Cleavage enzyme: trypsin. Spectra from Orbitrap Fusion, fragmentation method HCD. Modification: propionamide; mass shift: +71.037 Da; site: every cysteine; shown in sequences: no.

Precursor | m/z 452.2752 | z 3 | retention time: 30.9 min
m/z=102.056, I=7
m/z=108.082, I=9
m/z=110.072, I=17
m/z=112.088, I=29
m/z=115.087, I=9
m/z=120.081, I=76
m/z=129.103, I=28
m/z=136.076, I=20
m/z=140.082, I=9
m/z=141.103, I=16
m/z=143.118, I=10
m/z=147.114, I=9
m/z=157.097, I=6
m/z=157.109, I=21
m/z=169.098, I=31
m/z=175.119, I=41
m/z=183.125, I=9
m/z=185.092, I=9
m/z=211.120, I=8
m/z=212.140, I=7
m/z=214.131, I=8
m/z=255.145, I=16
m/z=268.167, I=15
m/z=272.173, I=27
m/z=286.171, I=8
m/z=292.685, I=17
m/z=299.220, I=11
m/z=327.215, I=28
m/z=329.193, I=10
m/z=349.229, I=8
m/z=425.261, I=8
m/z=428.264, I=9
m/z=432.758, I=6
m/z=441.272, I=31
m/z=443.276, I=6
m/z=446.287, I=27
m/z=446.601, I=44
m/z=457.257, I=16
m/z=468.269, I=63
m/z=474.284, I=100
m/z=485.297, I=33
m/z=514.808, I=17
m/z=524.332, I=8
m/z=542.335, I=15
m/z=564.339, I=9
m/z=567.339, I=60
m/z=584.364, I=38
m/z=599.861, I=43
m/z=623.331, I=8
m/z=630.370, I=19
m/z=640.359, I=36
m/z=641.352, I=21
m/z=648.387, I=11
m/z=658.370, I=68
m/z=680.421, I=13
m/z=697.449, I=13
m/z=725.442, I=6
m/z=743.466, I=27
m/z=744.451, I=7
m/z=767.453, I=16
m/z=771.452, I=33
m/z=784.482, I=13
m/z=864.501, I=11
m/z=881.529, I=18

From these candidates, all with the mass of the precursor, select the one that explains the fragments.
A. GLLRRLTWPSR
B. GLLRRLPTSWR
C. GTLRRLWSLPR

C, which is GTLRRLWSLPR. Count of matched b and y ions: 1 for A, 1 for B and 10 for C.

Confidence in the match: 0.99
Assignments: y1 175.119, y2 272.173, y5 658.370, y6 771.452, b4 428.264, b5 584.364, b5++ 292.685, b6 697.449, b6++ 349.229, b9++ 542.335, y1-H2O 157.109, y2-NH3 255.145, y5-H2O 640.359, y5-NH3 641.352, b5-NH3 567.339, b6-NH3 680.421, precursor-NH3+++ 446.601, immonium R-NH3 112.088